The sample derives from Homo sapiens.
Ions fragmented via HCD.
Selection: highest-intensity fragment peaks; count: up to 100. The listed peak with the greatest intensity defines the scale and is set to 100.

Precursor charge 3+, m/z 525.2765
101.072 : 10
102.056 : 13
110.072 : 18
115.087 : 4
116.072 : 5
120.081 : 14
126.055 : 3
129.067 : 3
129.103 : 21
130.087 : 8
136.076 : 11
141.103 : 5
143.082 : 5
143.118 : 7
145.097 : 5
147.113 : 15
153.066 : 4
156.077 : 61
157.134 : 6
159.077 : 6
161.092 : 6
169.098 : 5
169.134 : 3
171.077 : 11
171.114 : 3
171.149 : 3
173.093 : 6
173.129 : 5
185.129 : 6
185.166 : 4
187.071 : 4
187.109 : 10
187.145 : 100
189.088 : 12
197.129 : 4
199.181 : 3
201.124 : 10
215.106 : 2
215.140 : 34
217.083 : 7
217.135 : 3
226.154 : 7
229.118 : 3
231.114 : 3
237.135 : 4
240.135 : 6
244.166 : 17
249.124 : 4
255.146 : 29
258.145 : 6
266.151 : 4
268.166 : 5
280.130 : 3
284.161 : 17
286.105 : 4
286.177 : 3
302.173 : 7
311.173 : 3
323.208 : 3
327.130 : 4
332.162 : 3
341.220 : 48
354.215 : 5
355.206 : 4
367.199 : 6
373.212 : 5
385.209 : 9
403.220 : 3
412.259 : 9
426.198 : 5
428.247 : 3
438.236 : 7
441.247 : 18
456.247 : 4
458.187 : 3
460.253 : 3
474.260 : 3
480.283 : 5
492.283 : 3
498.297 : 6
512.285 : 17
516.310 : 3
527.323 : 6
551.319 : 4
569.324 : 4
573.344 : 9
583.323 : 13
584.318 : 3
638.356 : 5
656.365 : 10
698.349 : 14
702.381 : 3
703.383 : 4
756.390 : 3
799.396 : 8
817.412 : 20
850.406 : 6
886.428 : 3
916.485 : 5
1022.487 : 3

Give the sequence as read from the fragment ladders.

The neutral mass of the precursor (m/z 525.2765, 3+) is 1572.808 Da.

The y series goes from the C-terminus, and its starting value is water plus a proton (19.018):
y1 156.077: +137.059 = H
y2 255.146: +99.069 = V
y3 354.215: +99.069 = V
y4 441.247: +87.032 = S
y5 512.285: +71.038 = A
y6 583.323: +71.038 = A
y7 698.349: +115.026 = D
y8 799.396: +101.047 = T
y9 886.428: +87.032 = S
What is left from the last y ion to MH+: 687.39 = an unresolved gap

Starting from a proton (1.007), the b series reads from the N-terminus:
b2 215.140: +214.133 = possibly L/I + T (order not shown)
b3 302.173: +87.033 = S
b4 403.220: +101.047 = T
b5 516.310: +113.090 = L/I

Across the two ladders, b 516.310 to the complement of y 886.428: 172.08 = possibly A + T (order not shown)

So far the sequence reads (214.133 Da)STL(172.08 Da)STDAASVVH, with masses in place of the unread parts. I and L are not distinguished.

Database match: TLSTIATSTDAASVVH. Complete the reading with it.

Gap 214.133 -> TL (214.132)
Gap 172.08 -> AT (172.085)
Peptide mass: 1572.800 Da (calculated).

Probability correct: 99%
Ion assignments: [(187.145, "a2"), (156.077, "y1"), (215.140, "b2"), (255.146, "y2"), (441.247, "y4"), (110.072, "immonium H"), (284.161, "b3-H2O"), (512.285, "y5"), (698.349, "y7"), (583.323, "y6"), (189.088, "int. ST"), (171.077, "int. ST-H2O"), (201.124, "int. LS"), (187.109, "int. SV"), (385.209, "b4-H2O"), (799.396, "y8"), (302.173, "b3"), (217.083, "int. TD"), (240.135, "int. ASV-H2O"), (185.129, "int. IA"), (161.092, "int. ST-CO"), (157.134, "int. IA-CO"), (498.297, "b5-H2O"), (258.145, "int. ASV"), (159.077, "int. AS"), (173.093, "int. AT"), (373.212, "int. STIA"), (169.098, "int. SV-H2O"), (143.082, "int. AA"), (268.166, "int. TIA-H2O"), (354.215, "y3"), (145.097, "int. AT-CO"), (173.129, "int. LS-CO"), (187.071, "int. DA"), (237.135, "y2-H2O"), (197.129, "b2-H2O"), (115.087, "int. AA-CO"), (286.177, "int. TIA"), (886.428, "y9"), (403.220, "b4"), (516.310, "b5")]